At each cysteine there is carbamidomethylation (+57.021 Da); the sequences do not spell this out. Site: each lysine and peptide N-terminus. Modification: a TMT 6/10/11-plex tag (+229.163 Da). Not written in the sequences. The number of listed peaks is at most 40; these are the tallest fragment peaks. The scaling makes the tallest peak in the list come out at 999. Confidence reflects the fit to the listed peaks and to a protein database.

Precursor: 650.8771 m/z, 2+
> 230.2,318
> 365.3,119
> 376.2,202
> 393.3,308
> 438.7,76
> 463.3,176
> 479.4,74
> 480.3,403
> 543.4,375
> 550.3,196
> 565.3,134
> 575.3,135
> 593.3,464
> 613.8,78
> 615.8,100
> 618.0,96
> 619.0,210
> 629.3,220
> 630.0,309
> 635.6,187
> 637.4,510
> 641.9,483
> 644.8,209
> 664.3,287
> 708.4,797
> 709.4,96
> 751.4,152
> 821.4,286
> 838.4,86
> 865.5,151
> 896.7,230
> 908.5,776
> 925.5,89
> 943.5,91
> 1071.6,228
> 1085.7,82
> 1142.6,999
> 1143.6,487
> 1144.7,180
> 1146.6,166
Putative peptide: YSIASSSK 0.99
Modifications: only the fixed ones
Formula: C52[13C]8H99N11[15N]2O18
Share of listed intensity explained: 54%
Bonds covered: 7 of 7
From protein: NADPH--cytochrome P450 reductase (Por, P00388)
Location: 456-463
Protein's organism: Rattus norvegicus
Measured neutral mass: 1299.740 Da
Cleavage: one end was not made by the enzyme
Residues whose order the peaks leave open: none
Identified fragments:
365.3: a1
376.2: y1
393.3: b1
463.3: y2
480.3: b2
550.3: y3
565.3: a3
575.3: b3-H2O
593.3: b3
637.4: y4
641.9: parent-H2O++
664.3: b4
708.4: y5
709.4: y5 isotope
751.4: b5
821.4: y6
838.4: b6
908.5: y7
925.5: b7

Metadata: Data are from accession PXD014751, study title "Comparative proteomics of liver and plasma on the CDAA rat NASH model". The analysed material came from Rattus norvegicus. Protein digestion was performed with trypsin. For these measurements the instrument was Orbitrap Fusion Lumos and fragmentation was done by CID. Fragment tolerance: 0.5 m/z.